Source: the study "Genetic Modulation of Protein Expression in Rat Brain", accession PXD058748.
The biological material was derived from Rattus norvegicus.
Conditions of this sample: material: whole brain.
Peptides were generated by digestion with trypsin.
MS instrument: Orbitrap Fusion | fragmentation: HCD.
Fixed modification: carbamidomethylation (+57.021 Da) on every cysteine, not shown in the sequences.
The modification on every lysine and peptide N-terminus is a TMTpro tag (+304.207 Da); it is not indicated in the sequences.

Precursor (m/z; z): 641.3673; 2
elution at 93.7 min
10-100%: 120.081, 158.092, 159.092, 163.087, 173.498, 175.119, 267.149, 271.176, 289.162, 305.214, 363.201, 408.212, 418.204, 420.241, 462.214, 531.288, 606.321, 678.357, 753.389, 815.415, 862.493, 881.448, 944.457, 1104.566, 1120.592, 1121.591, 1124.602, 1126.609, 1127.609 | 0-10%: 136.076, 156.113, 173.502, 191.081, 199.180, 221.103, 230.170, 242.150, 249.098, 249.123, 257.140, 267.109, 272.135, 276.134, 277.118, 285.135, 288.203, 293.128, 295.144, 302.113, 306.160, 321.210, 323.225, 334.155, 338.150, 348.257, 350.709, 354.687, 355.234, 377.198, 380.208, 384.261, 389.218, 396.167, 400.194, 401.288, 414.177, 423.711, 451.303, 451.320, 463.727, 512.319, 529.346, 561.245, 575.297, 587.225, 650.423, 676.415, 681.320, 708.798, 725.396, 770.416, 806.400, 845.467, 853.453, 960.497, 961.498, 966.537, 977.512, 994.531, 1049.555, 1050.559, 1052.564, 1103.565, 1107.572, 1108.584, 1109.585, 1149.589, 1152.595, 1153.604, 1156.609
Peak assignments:
* 175.119 = y1
* 288.203 = y2
* 401.288 = y3
* 529.346 = y4
* 676.415 = y5
* 862.493 = y6
* 420.241 = b1
* 606.321 = b2
* 753.389 = b3
* 881.448 = b4
* 994.531 = b5
* 158.092 = y1-NH3
* 271.176 = y2-NH3
* 384.261 = y3-NH3
* 512.319 = y4-NH3
* 845.467 = y6-NH3
* 977.512 = b5-NH3
* 725.396 = a3
* 853.453 = a4
* 966.537 = a5
* 355.234 = internal QLL
* 389.218 = internal FQL
* 462.214 = internal WFQ
* 575.297 = internal WFQL
* 120.081 = imm(F)
* 159.092 = imm(W)
* 305.214 = whole tag
Top candidate: DWFQLLR, 0.99
Molecular formula: C55[13C]7H93N13[15N]2O14 | Theoretical neutral mass: 1280.7202 Da | Backbone bonds with an ion: 6 of 6 | Protein match: SPARC/osteonectin, cwcv and kazal like domains proteoglycan 2 (Spock2, A0ABK0M3A9) | Precursor neutral mass: 1280.720 Da | Residues the ladder does not order: none